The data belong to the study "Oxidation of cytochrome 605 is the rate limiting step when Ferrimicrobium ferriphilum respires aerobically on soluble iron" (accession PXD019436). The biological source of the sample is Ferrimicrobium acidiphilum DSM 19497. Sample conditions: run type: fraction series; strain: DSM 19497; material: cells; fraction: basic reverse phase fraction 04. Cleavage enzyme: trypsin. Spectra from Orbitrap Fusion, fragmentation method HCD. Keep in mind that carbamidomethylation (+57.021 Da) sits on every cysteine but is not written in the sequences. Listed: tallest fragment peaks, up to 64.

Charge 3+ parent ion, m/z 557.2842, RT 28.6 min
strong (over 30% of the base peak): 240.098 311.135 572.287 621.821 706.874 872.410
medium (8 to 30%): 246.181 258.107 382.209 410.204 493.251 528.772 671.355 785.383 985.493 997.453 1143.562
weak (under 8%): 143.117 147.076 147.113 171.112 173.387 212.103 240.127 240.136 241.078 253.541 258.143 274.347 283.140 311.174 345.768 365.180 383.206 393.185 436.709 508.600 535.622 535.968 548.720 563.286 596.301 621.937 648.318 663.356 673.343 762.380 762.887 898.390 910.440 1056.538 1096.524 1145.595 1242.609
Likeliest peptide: EQAVVSAISHDASEVK (99%)
Formula: C70H116N20O27
Calculated mass: 1668.8319 Da
Backbone bonds with an ion: 11 of 15
Specificity: one end was not made by the enzyme
Stretches of unproven order: E1-Q2, D11-E14
Fragment annotation:
| m/z | ion |
|---|---|
| 143.12 | int. AV-CO |
| 147.11 | y1 |
| 171.11 | int. AV |
| 240.10 | b2-H2O |
| 241.08 | b2-NH3 |
| 246.18 | y2 |
| 258.11 | b2 |
| 258.14 | y5-H2O(2+) |
| 311.14 | b3-H2O |
| 393.19 | y7(2+) |
| 410.20 | b4-H2O |
| 436.71 | y8(2+) |
| 493.25 | y9(2+) |
| 528.77 | y10(2+) |
| 563.29 | y11-H2O(2+) |
| 572.29 | y11(2+) |
| 596.30 | b6-H2O |
| 621.82 | y12(2+) |
| 648.32 | y6 |
| 671.36 | y13(2+) |
| 706.87 | y14(2+) |
| 762.38 | b15(2+) |
| 762.89 | b15(2+) iso1 |
| 785.38 | y7 |
| 872.41 | y8 |
| 985.49 | y9 |
| 1056.54 | y10 |
| 1143.56 | y11 |